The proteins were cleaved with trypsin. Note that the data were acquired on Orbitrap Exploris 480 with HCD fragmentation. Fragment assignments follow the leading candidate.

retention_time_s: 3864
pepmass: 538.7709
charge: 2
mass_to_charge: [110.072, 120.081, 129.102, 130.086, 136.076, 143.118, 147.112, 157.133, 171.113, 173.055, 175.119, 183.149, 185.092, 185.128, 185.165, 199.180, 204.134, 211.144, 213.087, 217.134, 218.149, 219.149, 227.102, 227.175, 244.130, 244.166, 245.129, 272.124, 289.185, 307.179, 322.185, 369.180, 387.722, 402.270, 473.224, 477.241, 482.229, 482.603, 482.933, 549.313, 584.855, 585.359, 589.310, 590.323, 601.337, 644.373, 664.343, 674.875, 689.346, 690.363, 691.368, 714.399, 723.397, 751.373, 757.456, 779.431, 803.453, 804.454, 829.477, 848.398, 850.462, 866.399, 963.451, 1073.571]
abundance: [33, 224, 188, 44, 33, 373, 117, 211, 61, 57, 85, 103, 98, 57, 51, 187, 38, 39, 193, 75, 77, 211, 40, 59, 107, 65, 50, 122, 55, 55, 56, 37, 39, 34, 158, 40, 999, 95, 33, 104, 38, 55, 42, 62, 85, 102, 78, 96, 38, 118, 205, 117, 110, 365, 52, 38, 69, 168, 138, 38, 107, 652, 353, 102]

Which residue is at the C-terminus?
Arginine [R].

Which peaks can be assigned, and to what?
175.119 (y1 +R), 322.185 (y2 +F), 549.313 (y4 +NL), 664.343 (y5 +D), 751.373 (y6 +S), 866.399 (y7 +D), 963.451 (y8 +P), 482.229 (y8^2+), 211.144 (b2 +LP), 473.224 (y8-H2O^2+), 183.149 (a2), 185.092 (int. PD-CO), 213.087 (int. PD), 120.081 (immonium F)

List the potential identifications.
LPDSDNLFR, probability 0.99
Likely also present: GIPFKGQMLNQIAAK/3 at m/z 539.30, with 147.112 (y1), 171.113 (b2), 218.149 (y2), 289.185 (y3), 402.270 (y4), 644.373 (y6), 757.456 (y7), 1073.571 (y10)